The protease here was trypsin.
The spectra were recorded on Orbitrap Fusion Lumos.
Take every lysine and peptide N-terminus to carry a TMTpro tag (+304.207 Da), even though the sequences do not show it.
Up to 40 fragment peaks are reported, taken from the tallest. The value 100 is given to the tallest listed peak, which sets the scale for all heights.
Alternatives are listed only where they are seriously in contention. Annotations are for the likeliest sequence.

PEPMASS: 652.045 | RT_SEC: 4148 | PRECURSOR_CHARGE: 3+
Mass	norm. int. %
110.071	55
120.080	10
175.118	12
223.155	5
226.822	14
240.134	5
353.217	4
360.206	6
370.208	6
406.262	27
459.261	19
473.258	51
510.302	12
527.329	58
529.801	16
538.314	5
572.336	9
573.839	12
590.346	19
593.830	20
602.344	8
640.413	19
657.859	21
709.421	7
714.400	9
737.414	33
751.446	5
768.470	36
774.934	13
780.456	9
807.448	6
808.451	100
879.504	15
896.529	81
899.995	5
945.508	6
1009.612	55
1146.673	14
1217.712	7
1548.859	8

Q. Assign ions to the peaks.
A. 175.118 y1, 527.329 y5, 640.413 y6, 768.470 y7, 896.529 y8, 1009.612 y9, 1146.673 y10, 573.839 y10^2, 1217.712 y11, 1548.859 y14, 774.934 y14^2, 406.262 b1, 590.346 b3, 737.414 b4, 808.451 b5, 945.508 b6, 473.258 b6^2, 529.801 b7^2, 593.830 b8^2, 657.859 b9^2, 714.400 b10^2, 510.302 y5-NH3, 751.446 y7-NH3, 879.504 y8-NH3, 572.336 b3-H2O, 709.421 a4, 780.456 a5, 240.134 int. PAA, 353.217 int. IPAA, 370.208 int. LQQ, 110.071 Imm-H, 120.080 Imm-F

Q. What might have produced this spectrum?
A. TPSFAHLQQIPAAIR - high

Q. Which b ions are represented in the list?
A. b1, b3, b4, b5, b6, b7, b8, b9 and b10.

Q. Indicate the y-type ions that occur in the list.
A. y1, y5, y6, y7, y8, y9, y10, y11 and y14.

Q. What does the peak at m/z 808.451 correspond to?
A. m/z 808.451 is identified as b5, representing the first 5 residues (TPSFA), charge 1+.

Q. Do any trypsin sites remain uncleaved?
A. No missed cleavages.